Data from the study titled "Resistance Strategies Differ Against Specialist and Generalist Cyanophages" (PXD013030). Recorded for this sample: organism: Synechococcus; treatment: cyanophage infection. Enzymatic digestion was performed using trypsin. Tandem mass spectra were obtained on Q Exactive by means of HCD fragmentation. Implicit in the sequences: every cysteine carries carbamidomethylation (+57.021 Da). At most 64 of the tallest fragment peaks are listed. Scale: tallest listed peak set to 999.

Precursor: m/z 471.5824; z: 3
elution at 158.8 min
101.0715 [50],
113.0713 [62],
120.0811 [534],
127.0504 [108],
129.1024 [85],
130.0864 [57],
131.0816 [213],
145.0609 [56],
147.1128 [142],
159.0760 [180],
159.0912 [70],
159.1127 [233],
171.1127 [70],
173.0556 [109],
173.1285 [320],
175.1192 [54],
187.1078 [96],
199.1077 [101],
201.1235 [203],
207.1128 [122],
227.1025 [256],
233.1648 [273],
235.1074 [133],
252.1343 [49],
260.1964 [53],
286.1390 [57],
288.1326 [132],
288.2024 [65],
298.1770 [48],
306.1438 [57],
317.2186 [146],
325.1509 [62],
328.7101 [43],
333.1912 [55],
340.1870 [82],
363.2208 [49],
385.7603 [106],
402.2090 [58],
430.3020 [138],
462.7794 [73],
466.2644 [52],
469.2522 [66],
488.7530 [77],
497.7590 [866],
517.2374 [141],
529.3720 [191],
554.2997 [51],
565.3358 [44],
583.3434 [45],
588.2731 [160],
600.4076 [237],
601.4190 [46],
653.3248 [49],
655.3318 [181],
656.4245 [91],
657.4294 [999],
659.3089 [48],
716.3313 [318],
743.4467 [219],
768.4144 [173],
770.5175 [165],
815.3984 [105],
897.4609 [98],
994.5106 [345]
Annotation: [(147.1128, "y(1) +K"), (469.2522, "y(4) +QGH"), (655.3318, "y(5) +W"), (768.4144, "y(6) +I"), (897.4609, "y(7) +E"), (994.5106, "y(8) +P"), (497.7590, "y(8)++"), (554.2997, "y(9)++ +I"), (159.0760, "b(2) +AS"), (306.1438, "b(3) +F"), (129.1024, "y(1)-H2O"), (130.0864, "y(1)-NH3"), (488.7530, "y(8)-H2O++"), (288.1326, "b(3)-H2O"), (131.0816, "a(2)"), (340.1870, "internal IPE"), (101.0715, "imm. Q"), (120.0811, "imm. F"), (159.0912, "imm. W")]
Possible sequences: {"ASFIPEIWQGHK": "confident"}
PTMs: none; Formula: C67H97N17O17; Calculated mass: 1411.7248 Da; Precursor error: +0.4 ppm; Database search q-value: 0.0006; Neutral mass: 1411.725 Da